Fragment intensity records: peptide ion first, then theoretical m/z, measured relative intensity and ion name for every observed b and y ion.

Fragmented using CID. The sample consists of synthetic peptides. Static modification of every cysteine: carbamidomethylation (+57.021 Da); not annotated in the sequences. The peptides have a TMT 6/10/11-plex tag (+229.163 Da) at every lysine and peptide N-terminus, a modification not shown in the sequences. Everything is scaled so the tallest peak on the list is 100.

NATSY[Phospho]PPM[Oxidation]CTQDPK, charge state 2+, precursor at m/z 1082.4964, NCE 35
{344.213, 2} b1; {376.276, 6} y1; {415.250, 3} b2; {473.328, 100} y2;
{516.298, 6} b3; {588.355, 3} y3; {603.330, 5} b4; {659.820, 1} y9²⁺;
{716.414, 2} y4; {817.462, 3} y5; {846.360, 21} b5; {910.893, 1} y13²⁺;
{943.412, 2} b6; {977.492, 4} y6; {1040.465, 4} b7; {1187.500, 2} b8;
{1221.581, 2} y8; {1318.633, 32} y9; {1347.531, 2} b9; {1561.663, 2} y10;
{1576.637, 3} b11; {1648.695, 3} y11; {1691.664, 51} b12; {1749.743, 2} y12

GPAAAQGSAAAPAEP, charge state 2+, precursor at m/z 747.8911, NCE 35
{413.203, 26} y4; {484.240, 5} y5; {526.319, 1} b4; {597.356, 1} b5;
{626.314, 7} y7; {725.414, 3} b6; {869.468, 1} b8; {940.505, 4} b9;
{1011.542, 13} b10; {1082.579, 100} b11; {1179.632, 1} b12; {1250.669, 2} b13;
{1379.712, 1} b14

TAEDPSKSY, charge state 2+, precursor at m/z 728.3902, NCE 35
{331.218, 3} b1; {402.255, 3} b2; {531.298, 8} b3; {594.337, 9} b7²⁺;
{626.371, 1} y3; {637.853, 9} b8²⁺; {646.325, 99} b4; {713.403, 2} y4;
{810.456, 100} y5; {925.483, 7} y6; {1054.525, 3} y7; {1125.562, 4} y8

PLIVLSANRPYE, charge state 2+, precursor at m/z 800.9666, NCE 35
{311.124, 3} y2; {327.223, 3} b1; {375.182, 2} y6²⁺; {408.177, 13} y3;
{440.307, 61} b2; {475.241, 2} y8²⁺; {524.775, 5} y9²⁺; {553.391, 95} b3;
{564.278, 6} y4; {581.317, 3} y10²⁺; {597.382, 71} b9²⁺; {637.859, 5} y11²⁺;
{645.908, 8} b10²⁺; {652.460, 87} b4; {678.321, 29} y5; {727.440, 84} b11²⁺;
{749.358, 55} y6; {765.544, 71} b5; {836.390, 74} y7; {852.576, 42} b6;
{923.613, 16} b7; {949.474, 65} y8; {1037.656, 18} b8; {1048.542, 100} y9;
{1161.626, 50} y10; {1193.757, 10} b9; {1274.710, 15} y11